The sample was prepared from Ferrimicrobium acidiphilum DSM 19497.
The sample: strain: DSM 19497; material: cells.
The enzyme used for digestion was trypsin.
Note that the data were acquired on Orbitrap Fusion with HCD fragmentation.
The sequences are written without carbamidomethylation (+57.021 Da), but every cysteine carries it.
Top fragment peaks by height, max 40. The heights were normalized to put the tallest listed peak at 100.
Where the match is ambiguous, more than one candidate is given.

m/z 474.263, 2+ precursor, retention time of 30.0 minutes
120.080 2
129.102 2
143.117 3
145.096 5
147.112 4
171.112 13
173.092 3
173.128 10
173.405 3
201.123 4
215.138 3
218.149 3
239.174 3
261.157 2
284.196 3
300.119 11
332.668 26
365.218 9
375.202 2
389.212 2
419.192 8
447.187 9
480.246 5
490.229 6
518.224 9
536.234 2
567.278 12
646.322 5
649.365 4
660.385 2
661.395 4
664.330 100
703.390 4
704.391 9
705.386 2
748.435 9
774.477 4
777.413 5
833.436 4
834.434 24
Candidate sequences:
  LGLPSDFAK | secure, 99%
Chemical formula: C44H70N10O13
Share of listed intensity explained: 74%
Protein match: 3-oxoacyl-[acyl-carrier-protein] reductase FabG (fabG1, A0A0D8FXX1)
Position in protein: 219-227
Protein's organism: Ferrimicrobium acidiphilum
Measured neutral mass: 946.511 Da
Residues the ladder does not order: none
Interpreted peaks: 120.080 -> immonium F | 129.102 -> y1-H2O | 143.117 -> a2 | 147.112 -> y1 | 171.112 -> b2 | 201.123 -> y2-NH3 | 218.149 -> y2 | 284.196 -> b3 | 300.119 -> int(PSD) | 332.668 -> y6++ | 365.218 -> y3 | 389.212 -> y7++ | 447.187 -> int(PSDF) | 480.246 -> y4 | 518.224 -> int(PSDFA) | 567.278 -> y5 | 646.322 -> y6-H2O | 664.330 -> y6 | 777.413 -> y7 | 834.434 -> y8